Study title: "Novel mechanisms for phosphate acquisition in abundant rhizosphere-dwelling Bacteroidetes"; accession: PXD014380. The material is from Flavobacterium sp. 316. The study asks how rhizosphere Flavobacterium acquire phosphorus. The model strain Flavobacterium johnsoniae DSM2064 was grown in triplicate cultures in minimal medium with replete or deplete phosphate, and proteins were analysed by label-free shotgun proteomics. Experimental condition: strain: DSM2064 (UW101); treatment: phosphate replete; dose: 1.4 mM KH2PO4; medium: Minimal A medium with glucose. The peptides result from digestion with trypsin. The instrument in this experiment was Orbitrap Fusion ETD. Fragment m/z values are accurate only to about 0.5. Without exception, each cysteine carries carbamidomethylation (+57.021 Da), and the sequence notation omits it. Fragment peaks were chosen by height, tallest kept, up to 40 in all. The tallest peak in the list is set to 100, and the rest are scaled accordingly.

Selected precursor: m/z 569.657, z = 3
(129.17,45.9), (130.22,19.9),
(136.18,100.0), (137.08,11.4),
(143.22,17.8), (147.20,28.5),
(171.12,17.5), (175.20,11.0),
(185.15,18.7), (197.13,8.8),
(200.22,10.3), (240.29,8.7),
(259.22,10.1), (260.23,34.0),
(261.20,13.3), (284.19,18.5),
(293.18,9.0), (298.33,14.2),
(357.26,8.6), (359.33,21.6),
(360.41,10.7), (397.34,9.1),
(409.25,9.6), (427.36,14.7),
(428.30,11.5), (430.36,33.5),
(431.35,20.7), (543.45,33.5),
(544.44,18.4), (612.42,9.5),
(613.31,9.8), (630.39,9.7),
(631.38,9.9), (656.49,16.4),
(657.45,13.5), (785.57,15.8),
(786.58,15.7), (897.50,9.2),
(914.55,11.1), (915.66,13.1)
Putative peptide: VAKETTYEEILAVLK 0.99
Modifications: none; Calculated monoisotopic mass: 1705.9502 Da; Order taken from the database: V1-A2, K3-T6
Marked peaks: immonium Y (136.18), y1-H2O (129.17), y2 (260.23), y4 (430.36), y5 (543.45), y1 (147.20), y3 (359.33), a2 (143.22), b2 (171.12), y6 (656.49), y7 (785.57), y8 (914.55), b6 (630.39), b6-H2O (612.42), b7++ (397.34)